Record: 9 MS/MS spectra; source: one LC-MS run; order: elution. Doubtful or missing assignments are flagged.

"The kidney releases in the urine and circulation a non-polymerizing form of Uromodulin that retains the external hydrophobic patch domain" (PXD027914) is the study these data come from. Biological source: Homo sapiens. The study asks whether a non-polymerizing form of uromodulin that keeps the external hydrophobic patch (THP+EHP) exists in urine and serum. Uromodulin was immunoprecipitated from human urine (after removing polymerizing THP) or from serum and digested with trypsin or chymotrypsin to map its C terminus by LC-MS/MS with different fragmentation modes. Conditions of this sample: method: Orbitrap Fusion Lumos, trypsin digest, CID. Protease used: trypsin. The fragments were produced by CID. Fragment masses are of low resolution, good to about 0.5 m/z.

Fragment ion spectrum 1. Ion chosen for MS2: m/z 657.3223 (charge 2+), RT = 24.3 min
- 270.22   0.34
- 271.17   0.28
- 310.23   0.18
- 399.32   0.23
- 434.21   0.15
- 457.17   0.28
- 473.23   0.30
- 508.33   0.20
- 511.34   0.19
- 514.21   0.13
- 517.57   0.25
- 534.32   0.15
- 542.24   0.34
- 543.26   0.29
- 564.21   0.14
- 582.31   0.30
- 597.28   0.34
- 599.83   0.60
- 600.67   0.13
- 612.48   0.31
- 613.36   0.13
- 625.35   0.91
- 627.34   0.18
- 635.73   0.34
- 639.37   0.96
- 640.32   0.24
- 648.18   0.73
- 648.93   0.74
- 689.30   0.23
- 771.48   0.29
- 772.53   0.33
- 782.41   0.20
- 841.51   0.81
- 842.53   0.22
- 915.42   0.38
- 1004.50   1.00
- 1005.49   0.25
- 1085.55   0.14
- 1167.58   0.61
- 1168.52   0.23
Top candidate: RLEPESEYYK
Estimated probability: 99%
Peaks accounted for: b2 (270.22), y2 (310.23), b3 (399.32), y3 (473.23), b5 (625.35), p-H2O(2+) (648.18), y5 (689.30), b7 (841.51), b7 isotope (842.53), y7 (915.42), b8 (1004.50), b8 isotope (1005.49), b9 (1167.58), b9 isotope (1168.52)

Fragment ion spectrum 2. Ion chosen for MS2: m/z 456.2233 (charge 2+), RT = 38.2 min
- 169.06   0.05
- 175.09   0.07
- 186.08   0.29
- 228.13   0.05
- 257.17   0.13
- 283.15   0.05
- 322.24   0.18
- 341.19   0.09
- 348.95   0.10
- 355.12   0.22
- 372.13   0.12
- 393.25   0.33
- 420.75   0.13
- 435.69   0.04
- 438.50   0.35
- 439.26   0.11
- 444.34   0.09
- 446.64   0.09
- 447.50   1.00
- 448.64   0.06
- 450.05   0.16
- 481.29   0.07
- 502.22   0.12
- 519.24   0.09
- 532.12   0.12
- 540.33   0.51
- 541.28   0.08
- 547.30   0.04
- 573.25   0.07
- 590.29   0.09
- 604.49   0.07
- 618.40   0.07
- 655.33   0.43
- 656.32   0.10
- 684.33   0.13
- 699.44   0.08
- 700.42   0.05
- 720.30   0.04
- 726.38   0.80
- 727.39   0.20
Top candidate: ANADFAFR
Estimated probability: 99%
Peaks accounted for: b2-NH3 (169.06), y1 (175.09), b2 (186.08), b3 (257.17), y2 (322.24), b4-NH3 (355.12), b4 (372.13), y3 (393.25), y7(2+) (420.75), p-H2O(2+) (447.50), b5-NH3 (502.22), b5 (519.24), y4 (540.33), y4 isotope (541.28), b6-NH3 (573.25), b6 (590.29), y5 (655.33), y5 isotope (656.32), b7-NH3 (720.30), y6 (726.38), y6 isotope (727.39)

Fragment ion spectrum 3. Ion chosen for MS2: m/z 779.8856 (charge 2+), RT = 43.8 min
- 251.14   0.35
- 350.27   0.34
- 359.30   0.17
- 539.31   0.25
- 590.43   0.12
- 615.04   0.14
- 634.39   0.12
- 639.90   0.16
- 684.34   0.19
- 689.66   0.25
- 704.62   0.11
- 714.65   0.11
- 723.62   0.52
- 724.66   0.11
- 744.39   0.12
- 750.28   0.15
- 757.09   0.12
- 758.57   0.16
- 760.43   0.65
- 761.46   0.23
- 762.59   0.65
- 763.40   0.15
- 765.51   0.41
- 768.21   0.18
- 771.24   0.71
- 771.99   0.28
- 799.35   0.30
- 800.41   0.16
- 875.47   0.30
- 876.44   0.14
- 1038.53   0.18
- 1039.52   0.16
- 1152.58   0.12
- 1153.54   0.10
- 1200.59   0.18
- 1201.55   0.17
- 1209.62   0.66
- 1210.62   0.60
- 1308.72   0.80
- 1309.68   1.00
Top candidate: LHVGNYN(+0.98)GTAGDALR
Estimated probability: 95%
Peaks accounted for: b2 (251.14), b3 (350.27), y3 (359.30), b6 (684.34), y14(2+) (723.62), y8 (760.43), y8 isotope (761.46), p-H2O(2+) (771.24), b7 (799.35), b7 isotope (800.41), y9 (875.47), y9 isotope (876.44), y10 (1038.53), y11 (1152.58), y11 isotope (1153.54), b12 (1200.59), b12 isotope (1201.55), y12 (1209.62), y12 isotope (1210.62), y13 (1308.72)

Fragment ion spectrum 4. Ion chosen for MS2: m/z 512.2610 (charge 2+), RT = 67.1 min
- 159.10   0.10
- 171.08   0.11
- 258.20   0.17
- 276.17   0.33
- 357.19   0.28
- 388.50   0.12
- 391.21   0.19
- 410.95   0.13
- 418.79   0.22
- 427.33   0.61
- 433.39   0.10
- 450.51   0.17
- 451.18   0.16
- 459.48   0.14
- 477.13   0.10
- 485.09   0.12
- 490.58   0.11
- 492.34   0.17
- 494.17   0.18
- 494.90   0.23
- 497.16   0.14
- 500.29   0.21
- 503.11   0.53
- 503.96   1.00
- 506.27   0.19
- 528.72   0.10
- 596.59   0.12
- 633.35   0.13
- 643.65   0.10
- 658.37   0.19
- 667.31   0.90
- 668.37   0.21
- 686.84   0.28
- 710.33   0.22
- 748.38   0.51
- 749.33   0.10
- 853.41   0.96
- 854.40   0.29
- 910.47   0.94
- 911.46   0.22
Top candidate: IGWYLDEK
Estimated probability: 99%
Peaks accounted for: Imm-W (159.10), b2 (171.08), y2 (276.17), b3 (357.19), y3 (391.21), y6(2+) (427.33), p-H2O(2+) (503.11), b5 (633.35), y5 (667.31), y5 isotope (668.37), b6 (748.38), b6 isotope (749.33), y6 (853.41), y6 isotope (854.40), y7 (910.47), y7 isotope (911.46)

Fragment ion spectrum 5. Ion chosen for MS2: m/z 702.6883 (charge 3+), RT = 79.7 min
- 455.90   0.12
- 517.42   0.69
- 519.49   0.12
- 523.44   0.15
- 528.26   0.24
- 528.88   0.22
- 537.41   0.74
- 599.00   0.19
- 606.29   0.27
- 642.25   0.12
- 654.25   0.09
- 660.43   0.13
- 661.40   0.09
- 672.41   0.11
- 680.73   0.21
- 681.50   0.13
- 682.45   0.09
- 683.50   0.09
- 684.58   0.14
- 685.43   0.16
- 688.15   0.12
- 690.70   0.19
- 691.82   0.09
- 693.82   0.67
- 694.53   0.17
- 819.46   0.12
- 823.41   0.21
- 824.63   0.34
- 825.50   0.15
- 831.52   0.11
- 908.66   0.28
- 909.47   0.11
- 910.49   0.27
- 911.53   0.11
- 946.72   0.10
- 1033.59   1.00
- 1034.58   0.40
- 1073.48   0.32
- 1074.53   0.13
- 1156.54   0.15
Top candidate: IHSQTSQQYPLYDLDLGK
Estimated probability: 90%
Peaks accounted for: b8(2+) (455.90), y9(2+) (517.42), b9-H2O(2+) or y5-NH3 (528.26), b9(2+) (537.41), y10(2+) (599.00), b11(2+) (642.25), y6 (660.43), y7 (823.41), b8 (910.49), b8 isotope (911.53), y9 (1033.59), y9 isotope (1034.58), b9 (1073.48), b9 isotope (1074.53)

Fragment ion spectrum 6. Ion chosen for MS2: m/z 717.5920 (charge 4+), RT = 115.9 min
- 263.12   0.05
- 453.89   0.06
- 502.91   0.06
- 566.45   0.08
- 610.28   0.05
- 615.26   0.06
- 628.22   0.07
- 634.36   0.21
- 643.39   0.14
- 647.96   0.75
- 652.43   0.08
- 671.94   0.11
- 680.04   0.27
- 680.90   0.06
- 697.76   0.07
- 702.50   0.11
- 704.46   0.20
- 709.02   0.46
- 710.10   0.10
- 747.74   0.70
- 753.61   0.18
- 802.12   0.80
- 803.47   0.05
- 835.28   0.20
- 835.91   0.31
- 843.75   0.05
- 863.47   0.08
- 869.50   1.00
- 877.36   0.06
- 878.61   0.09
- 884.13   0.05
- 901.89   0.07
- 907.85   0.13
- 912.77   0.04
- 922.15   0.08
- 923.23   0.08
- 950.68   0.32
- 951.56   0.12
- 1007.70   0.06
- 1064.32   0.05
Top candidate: FN(+0.98)TTYINIGSSYFPEHGYFRAPER
Estimated probability: 75%
Also possible: FNTTYIN(+0.98)IGSSYFPEHGYFRAPER 15%; other 10%
Peaks accounted for for the leading candidate: b2 (263.12), y16(3+) (634.36), y17(3+) (671.94), y11(2+) (680.04), y19(3+) (747.74), y12(2+) (753.61), y20(3+) (802.12), y13(2+) (835.28), y22(3+) or y14-H2O(2+) (869.50), y14(2+) (878.61), y23(3+) (907.85), y15(2+) (922.15), y16(2+) (950.68), y18(2+) (1064.32)

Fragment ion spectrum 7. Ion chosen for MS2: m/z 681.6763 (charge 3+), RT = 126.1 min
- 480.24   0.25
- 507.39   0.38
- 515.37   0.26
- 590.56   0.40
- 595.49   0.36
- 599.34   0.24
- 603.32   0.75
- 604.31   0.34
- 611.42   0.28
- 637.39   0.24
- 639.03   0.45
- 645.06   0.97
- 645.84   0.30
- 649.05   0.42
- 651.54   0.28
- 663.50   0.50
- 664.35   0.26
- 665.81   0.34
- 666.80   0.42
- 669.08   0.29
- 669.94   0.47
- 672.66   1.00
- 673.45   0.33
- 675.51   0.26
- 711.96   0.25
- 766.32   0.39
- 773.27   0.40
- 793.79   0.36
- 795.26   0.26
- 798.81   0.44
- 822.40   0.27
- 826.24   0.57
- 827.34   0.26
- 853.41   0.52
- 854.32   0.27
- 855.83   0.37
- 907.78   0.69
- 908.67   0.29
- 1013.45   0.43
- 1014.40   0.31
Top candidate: DLNIKINFAC(+57.02)SYPLDMK isolated at M+1
Estimated probability: 99%
Peaks accounted for: b8(2+) (480.24), y8(2+) (507.39), b9(2+) (515.37), b10(2+) (595.49), y5 (603.32), y5 isotope (604.31), b11(2+) (639.03), p-H2O(3+) (675.51), y6 (766.32), y13(2+) (793.79), y7 (853.41), y7 isotope (854.32), y15(2+) (907.78), y8 (1013.45), y8 isotope (1014.40)

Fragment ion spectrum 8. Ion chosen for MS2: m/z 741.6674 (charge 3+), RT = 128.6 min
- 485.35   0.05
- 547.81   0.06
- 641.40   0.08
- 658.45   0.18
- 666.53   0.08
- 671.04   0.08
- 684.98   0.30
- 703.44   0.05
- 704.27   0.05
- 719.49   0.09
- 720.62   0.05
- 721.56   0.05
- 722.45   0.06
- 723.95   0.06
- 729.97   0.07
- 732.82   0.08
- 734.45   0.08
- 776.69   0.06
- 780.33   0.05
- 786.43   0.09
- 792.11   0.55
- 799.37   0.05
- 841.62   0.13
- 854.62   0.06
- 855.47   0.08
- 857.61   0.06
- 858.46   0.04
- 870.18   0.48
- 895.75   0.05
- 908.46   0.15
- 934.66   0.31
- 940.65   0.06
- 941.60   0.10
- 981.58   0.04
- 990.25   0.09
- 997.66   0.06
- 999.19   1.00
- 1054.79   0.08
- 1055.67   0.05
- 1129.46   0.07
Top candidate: AHFPLDVQWN(+0.98)DLDYMDSR
Estimated probability: 80%
Also possible: other 20%
Peaks accounted for: b9(2+) (547.81), y10(2+) (658.45), y5 (671.04), b12(2+) (719.49), y11(2+) (722.45), b7 (780.33), y6 (786.43), b8 (908.46), y15(2+) (934.66), b16(2+) (981.58), y16-H2O(2+) (999.19), y9 (1129.46)

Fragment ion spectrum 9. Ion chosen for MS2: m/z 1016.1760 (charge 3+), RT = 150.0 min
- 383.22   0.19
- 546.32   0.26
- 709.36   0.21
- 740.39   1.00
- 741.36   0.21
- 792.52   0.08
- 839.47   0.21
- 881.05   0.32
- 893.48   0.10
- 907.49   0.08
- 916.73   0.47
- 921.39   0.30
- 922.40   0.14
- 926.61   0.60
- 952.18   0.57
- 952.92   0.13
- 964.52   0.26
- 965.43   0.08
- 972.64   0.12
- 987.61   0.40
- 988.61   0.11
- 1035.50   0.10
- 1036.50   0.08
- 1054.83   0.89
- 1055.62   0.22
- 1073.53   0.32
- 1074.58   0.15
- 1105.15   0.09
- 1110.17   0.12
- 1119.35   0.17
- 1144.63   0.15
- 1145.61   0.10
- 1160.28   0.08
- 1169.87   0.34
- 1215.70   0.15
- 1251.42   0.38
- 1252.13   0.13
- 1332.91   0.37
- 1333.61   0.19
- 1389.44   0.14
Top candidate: (+43.01)-IILYYTEPGSHVSQEAAAFSVPVMTHR
Estimated probability: 90%
Peaks accounted for: b3 (383.22), b4 (546.32), b5 (709.36), y6 (740.39), y6 isotope (741.36), b6-H2O (792.52), y7 (839.47), b15(2+) (881.05), b16-H2O(2+) (907.49), b16(2+) (916.73), b7-H2O (921.39), b7-H2O isotope (922.40), y8 or y25(3+) (926.61), b17(2+) (952.18), y26(3+) (964.52), b18(2+) (987.61), y20(2+) (1054.83), y9 (1073.53), y9 isotope (1074.58), y21-H2O(2+) (1110.17), y21(2+) (1119.35), y10 (1144.63), y10 isotope (1145.61), y22(2+) (1169.87), y11 (1215.70), y23(2+) (1251.42), b23(2+) (1252.13), y24(2+) (1332.91), y25(2+) (1389.44)